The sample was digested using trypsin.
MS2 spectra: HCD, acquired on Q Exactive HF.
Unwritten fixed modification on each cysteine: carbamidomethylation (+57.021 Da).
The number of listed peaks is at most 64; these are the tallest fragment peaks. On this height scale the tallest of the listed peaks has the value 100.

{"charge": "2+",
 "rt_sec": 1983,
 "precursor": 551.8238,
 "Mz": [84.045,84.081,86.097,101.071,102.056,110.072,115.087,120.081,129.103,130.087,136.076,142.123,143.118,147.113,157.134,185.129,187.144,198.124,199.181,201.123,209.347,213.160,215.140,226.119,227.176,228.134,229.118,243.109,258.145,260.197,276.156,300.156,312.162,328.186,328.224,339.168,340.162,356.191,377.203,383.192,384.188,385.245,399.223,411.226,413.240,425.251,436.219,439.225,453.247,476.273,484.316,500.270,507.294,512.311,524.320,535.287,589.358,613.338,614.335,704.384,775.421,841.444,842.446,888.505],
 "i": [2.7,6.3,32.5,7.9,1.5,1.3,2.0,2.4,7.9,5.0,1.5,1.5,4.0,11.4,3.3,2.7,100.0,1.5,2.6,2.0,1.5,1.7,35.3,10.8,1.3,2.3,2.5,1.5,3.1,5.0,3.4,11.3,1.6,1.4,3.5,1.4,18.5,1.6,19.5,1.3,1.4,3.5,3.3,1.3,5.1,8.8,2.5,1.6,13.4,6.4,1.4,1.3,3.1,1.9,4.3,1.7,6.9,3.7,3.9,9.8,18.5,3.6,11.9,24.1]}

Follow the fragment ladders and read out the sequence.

Neutral mass 1101.633 Da (precursor m/z 551.8238, 2+).

y ladder (C-terminus first), start = water + proton (19.018):
y1 147.113: +128.095 = K
y2 276.156: +129.043 = E
y3 377.203: +101.047 = T
y4 476.273: +99.070 = V
y5 589.358: +113.085 = L/I
y6 704.384: +115.026 = D
y7 775.421: +71.037 = A
y8 888.505: +113.084 = L/I
From the last y ion up to MH+: 214.14 = perhaps L/I + T (order unknown)

Stepping through the b ions from the N-terminus, beginning from a proton (1.007):
b2 215.140: +214.133 = perhaps L/I + T (order unknown)
b3 328.224: +113.084 = L/I

Sequence with mass gaps: <214.133>LADLVTEK. Mass does not tell L from I, so L stands for either.

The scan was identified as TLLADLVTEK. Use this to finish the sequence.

214.133 = TL (calculated 214.132)
Total: 1101.628 Da calculated, 1101.633 Da from the precursor.

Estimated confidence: high, 99%
Annotation:
* 84.045 = immonium E-H2O
* 84.081 = immonium K-NH3
* 86.097 = immonium L/I
* 102.056 = immonium E
* 129.103 = y1-H2O
* 130.087 = y1-NH3
* 147.113 = y1
* 157.134 = internal-LA-CO
* 185.129 = internal-LA
* 187.144 = a2
* 199.181 = internal-LL-CO
* 201.123 = internal-VT
* 213.160 = internal-LV
* 215.140 = b2
* 227.176 = internal-LL
* 229.118 = internal-DL
* 258.145 = y2-H2O
* 276.156 = y2
* 300.156 = internal-LAD
* 328.186 = internal-DLV
* 328.224 = b3
* 377.203 = y3
* 399.223 = internal-ADLV
* 413.240 = internal-LLAD
* 476.273 = y4
* 589.358 = y5
* 704.384 = y6
* 775.421 = y7
* 888.505 = y8